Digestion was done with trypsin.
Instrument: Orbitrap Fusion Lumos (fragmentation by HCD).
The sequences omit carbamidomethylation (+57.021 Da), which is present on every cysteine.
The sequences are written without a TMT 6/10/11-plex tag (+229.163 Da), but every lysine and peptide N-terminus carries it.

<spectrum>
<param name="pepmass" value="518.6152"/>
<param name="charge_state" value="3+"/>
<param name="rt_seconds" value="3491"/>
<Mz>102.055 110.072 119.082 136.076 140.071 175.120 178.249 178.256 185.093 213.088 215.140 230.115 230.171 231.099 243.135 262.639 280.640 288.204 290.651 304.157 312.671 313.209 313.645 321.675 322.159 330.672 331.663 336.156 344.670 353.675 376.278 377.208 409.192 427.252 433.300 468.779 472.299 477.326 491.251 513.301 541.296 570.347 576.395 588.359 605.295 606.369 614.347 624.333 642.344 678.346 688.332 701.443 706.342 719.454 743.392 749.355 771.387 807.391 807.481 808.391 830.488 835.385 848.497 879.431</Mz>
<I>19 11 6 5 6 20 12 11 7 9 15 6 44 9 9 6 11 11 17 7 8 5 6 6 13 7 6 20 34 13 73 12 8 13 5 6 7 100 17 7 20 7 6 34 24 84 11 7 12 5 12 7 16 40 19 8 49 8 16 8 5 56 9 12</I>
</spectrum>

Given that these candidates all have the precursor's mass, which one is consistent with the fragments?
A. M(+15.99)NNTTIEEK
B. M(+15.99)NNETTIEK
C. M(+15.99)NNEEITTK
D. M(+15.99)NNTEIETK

D. Matched b and y fragment ions: 7 for A, 6 for B, 5 for C and 10 for D.

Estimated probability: 0.99
Peak labels: {"102.06": "imm E", "213.09": "int TE-H2O", "215.14": "int EI-CO", "230.17": "cleaved tag", "231.10": "int TE", "243.14": "int EI", "376.28": "y1", "377.21": "b1", "427.25": "b2-CH4SO", "477.33": "y2", "491.25": "b2", "541.30": "b3-CH4SO", "588.36": "y3-H2O", "605.30": "b3", "606.37": "y3", "642.34": "b4-CH4SO", "678.35": "a4", "688.33": "b4-H2O", "701.44": "y4-H2O", "706.34": "b4", "719.45": "y4", "771.39": "b5-CH4SO", "807.39": "a5", "808.39": "a5 iso1", "830.49": "y5-H2O", "835.39": "b5", "848.50": "y5"}